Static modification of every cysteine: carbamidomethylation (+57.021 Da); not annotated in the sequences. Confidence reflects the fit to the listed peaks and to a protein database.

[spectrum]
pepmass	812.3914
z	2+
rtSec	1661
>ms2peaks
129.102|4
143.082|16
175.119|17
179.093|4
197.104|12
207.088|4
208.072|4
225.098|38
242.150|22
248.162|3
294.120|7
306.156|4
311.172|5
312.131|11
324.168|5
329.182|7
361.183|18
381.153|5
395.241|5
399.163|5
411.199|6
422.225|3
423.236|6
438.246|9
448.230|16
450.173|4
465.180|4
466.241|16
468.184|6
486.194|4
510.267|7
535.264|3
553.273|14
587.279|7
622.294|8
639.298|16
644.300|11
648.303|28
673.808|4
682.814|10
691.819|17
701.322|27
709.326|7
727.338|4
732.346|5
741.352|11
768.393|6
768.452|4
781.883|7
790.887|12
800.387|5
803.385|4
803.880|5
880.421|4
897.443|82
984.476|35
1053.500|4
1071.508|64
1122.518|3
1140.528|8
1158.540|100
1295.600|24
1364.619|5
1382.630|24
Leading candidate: (+43.01)-VVSHSSSPVGGPEGER
ID confidence: 99%
Chemical formula: C66H106N22O26 | Calculated mass: 1622.7649 Da | Share of listed intensity explained: 89% | Stretches of unproven order: P12-E13, G14-E15
Interpreted peaks:
175.12 → y1
361.18 → y3
587.28 → y5
644.30 → y6
701.32 → y7
800.39 → y8
897.44 → y9
984.48 → y10
1071.51 → y11
1158.54 → y12
1295.60 → y13
648.30 → y13(2+)
1382.63 → y14
691.82 → y14(2+)
741.35 → y15(2+)
143.08 → b1
242.15 → b2
329.18 → b3
466.24 → b4
553.27 → b5
727.34 → b7
880.42 → y9-17
1053.50 → y11-18
1140.53 → y12-18
639.30 → y13-18(2+)
1364.62 → y14-18
682.81 → y14-18(2+)
732.35 → y15-18(2+)
311.17 → b3-18
448.23 → b4-18
535.26 → b5-18
622.29 → b6-18
709.33 → b7-18
438.25 → a4
803.39 → precursor-18(2+)
803.88 → precursor-17(2+)
197.10 → internal SH-28
207.09 → internal SH-18
225.10 → internal SH
294.12 → internal SHS-18
306.16 → internal VSH-18
312.13 → internal SHS
324.17 → internal VSH
399.16 → internal SHSS
411.20 → internal VSHS

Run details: Organism(s): Homo sapiens. The sample: clinical group: histologically normal; time: adult; material: CD4+ T cells; extract: basic reversed-phase peptide fractionation; method: basic reversed-phase fractionation, LTQ Orbitrap Elite; fraction: 22. The protease used was trypsin. The fragmentation method was HCD.